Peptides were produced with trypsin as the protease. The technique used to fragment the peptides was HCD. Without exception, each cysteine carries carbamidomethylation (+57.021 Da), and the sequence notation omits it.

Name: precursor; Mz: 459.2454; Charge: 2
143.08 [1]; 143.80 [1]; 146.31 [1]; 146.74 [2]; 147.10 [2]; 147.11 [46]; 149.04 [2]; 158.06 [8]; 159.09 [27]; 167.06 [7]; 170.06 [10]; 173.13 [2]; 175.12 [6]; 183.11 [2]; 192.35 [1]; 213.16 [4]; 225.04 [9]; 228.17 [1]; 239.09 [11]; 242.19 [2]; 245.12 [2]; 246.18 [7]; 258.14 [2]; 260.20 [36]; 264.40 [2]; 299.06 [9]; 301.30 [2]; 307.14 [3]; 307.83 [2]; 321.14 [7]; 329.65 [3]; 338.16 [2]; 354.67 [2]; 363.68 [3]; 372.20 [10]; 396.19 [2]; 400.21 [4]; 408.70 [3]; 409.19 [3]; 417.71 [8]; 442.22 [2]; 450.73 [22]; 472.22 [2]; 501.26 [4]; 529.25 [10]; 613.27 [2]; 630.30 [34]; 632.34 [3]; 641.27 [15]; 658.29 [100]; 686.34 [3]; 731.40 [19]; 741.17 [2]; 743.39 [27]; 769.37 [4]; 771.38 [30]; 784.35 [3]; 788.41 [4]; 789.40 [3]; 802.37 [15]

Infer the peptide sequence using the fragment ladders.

The 2+ precursor ion, m/z 459.2454, has neutral mass 916.476 Da.

y series (read from the C-terminus; start 19.018, water plus a proton):
y1 147.11: +128.09 = K
y2 260.20: +113.09 = L/I
y? 731.40: +471.20 = a stretch of undetermined residues
From the end of the y ladder to the whole peptide (MH+): 186.08 = W

b ions read from the N-terminal end; the starting point is a proton (1.007):
b? 400.21: +399.20 = a stretch of undetermined residues
b? 529.25: +129.04 = E
b? 658.29: +129.04 = E
b? 771.38: +113.09 = L/I
Remaining mass between the last b ion and MH+ - H2O: 128.09 = K

The complement of y 731.40 lies 213.12 from b 400.21: perhaps G + R, or N + V (order unknown)

The steps fix W[213.12]EELK, where a mass stands for residues that they leave open. Any L could be I.

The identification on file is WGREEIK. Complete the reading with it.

GR accounts for the 213.12 gap (calc. 213.123).
Calculated mass 916.477 Da; observed 916.476 Da.

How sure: firm
Fragment assignments: [(147.11, "y1 +K"), (260.20, "y2 +I"), (731.40, "y6"), (400.21, "b3 +WGR"), (529.25, "b4 +E"), (658.29, "b5 +E"), (329.65, "b5^2"), (771.38, "b6 +I"), (242.19, "y2-H2O"), (501.26, "y4-NH3"), (641.27, "b5-NH3"), (321.14, "b5-NH3^2"), (630.30, "a5"), (743.39, "a6"), (450.73, "precursor-NH3^2"), (159.09, "immonium W")]